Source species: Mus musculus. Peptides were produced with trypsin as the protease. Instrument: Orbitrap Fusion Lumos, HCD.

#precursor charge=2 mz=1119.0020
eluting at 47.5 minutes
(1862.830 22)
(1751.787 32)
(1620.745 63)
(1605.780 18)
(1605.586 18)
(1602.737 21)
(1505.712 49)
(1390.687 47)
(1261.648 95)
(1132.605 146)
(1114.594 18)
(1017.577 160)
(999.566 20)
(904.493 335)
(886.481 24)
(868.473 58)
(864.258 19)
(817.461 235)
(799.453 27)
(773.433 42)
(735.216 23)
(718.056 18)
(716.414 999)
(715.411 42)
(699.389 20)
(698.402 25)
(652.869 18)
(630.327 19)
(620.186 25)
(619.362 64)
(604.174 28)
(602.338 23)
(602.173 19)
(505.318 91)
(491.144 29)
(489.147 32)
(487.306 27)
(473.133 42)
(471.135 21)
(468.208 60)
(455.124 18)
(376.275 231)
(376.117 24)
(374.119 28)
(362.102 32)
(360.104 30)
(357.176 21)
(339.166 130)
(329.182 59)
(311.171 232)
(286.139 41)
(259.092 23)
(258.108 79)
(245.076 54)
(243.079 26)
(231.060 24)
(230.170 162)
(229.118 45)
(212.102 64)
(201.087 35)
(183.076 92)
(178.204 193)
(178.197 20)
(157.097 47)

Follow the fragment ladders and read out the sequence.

Charge 2+ and m/z 1119.0020 put the neutral mass of the precursor at 2235.989 Da.

Reading from the C-terminal end, the y series starts at water plus a proton (19.018):
y1 376.275: +357.257 = K(+229.16)
y2 505.318: +129.043 = E
y3 619.362: +114.044 = N
y4 716.414: +97.052 = P
y5 817.461: +101.047 = T
y6 904.493: +87.032 = S
y7 1017.577: +113.084 = L/I
y8 1132.605: +115.028 = D
y9 1261.648: +129.043 = E
y10 1390.687: +129.039 = E
y11 1505.712: +115.025 = D
y12 1620.745: +115.033 = D
y13 1751.787: +131.042 = M
From: last y ion; to: whole peptide (MH+); difference: 485.21 = an unread stretch

b series (read from the N-terminus; start 1.007, a proton):
b2 201.087: +200.080 = maybe A + E; order not shown
b3 258.108: +57.021 = G
b4 357.176: +99.068 = V

Between the cleavages of b 357.176 and y 1751.787, by the precursor mass: 129.04 = E

These singly charged ions give only part of the sequence: [200.080]GVEMDDEEDLSTPNEK(tmt). Any L could be I.

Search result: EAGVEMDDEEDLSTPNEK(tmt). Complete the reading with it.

200.080: EA, 200.080 by calculation
Its calculated mass is 2235.989 Da, and the precursor gives 2235.989.

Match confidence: 0.99
Interpreted peaks: 157.097 is int. GV; 183.076 is b2-H2O; 201.087 is b2; 212.102 is int. PN; 229.118 is int. VE; 230.170 is cleaved tag; 231.060 is int. DD; 245.076 is int. DE; 258.108 is b3; 259.092 is int. EE; 286.139 is int. GVE; 329.182 is a4; 339.166 is b4-H2O; 357.176 is b4; 360.104 is int. DDE; 362.102 is int. MDD; 374.119 is int. DEE; 376.117 is int. EMD; 376.275 is y1; 468.208 is b5-H2O; 487.306 is y2-H2O; 489.147 is int. DDEE; 491.144 is int. EMDD; 505.318 is y2; 602.338 is y3-NH3; 619.362 is y3; 698.402 is y4-H2O; 699.389 is y4-NH3; 716.414 is y4; 799.453 is y5-H2O; 817.461 is y5; 886.481 is y6-H2O; 904.493 is y6; 999.566 is y7-H2O; 1017.577 is y7; 1114.594 is y8-H2O; 1132.605 is y8; 1261.648 is y9; 1390.687 is y10; 1505.712 is y11; 1602.737 is y12-H2O; 1620.745 is y12; 1751.787 is y13; 1862.830 is y14-H2O